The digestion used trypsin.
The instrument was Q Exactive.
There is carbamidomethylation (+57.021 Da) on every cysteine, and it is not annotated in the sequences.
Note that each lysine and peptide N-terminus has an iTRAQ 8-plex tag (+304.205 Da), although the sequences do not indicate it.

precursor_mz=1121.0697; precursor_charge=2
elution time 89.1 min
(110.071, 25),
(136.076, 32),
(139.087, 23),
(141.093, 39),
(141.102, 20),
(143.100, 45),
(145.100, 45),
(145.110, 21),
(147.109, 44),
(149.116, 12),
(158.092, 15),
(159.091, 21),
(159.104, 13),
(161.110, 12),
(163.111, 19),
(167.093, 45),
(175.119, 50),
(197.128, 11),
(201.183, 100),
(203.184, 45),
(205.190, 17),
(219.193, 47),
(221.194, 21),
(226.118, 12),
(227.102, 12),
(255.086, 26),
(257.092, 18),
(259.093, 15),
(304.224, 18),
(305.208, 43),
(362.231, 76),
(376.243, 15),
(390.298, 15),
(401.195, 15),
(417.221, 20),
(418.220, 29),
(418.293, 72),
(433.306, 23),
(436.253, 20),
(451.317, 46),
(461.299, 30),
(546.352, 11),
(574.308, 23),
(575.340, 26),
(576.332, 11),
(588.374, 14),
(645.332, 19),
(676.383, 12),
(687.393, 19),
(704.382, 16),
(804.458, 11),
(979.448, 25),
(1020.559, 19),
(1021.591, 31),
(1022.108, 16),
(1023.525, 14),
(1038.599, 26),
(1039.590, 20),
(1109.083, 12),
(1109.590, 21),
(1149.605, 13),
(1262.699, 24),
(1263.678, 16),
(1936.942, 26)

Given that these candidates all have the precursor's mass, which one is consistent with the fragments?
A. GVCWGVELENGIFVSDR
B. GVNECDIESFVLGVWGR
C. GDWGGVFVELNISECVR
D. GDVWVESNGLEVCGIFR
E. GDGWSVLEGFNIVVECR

The answer is B, GVNECDIESFVLGVWGR. Matched b and y ions by option: 4 for A, 12 for B, 3 for C, 3 for D and 2 for E.

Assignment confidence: confident, 99%
Assigned peaks:
  175.119 y1
  418.220 y3
  574.308 y5
  687.393 y6
  1020.559 y9
  1149.605 y10
  1262.699 y11
  362.231 b1
  461.299 b2
  575.340 b3
  704.382 b4
  979.448 b6
  158.092 y1-17
  401.195 y3-17
  433.306 a2
  159.091 imm(W)